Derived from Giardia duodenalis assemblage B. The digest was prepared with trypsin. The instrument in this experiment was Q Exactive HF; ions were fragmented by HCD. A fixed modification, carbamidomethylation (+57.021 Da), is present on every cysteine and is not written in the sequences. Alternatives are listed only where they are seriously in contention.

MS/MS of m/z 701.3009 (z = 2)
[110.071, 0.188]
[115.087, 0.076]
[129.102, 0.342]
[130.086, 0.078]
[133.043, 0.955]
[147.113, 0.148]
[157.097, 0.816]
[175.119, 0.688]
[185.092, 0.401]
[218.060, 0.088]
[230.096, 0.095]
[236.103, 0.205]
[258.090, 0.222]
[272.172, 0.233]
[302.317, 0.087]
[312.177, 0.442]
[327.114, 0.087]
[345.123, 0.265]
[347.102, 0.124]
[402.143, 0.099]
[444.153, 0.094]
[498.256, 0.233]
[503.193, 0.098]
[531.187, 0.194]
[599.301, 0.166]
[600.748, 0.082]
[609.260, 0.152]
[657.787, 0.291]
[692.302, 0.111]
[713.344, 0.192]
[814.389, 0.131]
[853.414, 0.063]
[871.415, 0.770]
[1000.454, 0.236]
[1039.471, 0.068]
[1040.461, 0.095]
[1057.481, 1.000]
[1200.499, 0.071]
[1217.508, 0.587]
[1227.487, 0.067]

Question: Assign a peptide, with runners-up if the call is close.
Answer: SPCGEGTNTWHR
Confidence: 99%

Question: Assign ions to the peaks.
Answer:
110.071: Imm-H
133.043: Imm-C(cam)
157.097: a2
175.119: y1
185.092: b2
218.060: internal CG
230.096: internal PC-CO
258.090: internal PC
312.177: y2
327.114: b3-H2O
345.123: b3
347.102: internal CGE
402.143: b4
444.153: internal PCGE
498.256: y3
503.193: a5
531.187: b5
599.301: y4
600.748: y10-NH3 2+
609.260: y10 2+
657.787: y11 2+
692.302: precursor-H2O 2+
713.344: y5
814.389: y6
853.414: y7-H2O
871.415: y7
1000.454: y8
1039.471: y9-H2O
1040.461: y9-NH3
1057.481: y9
1217.508: y10
1227.487: b11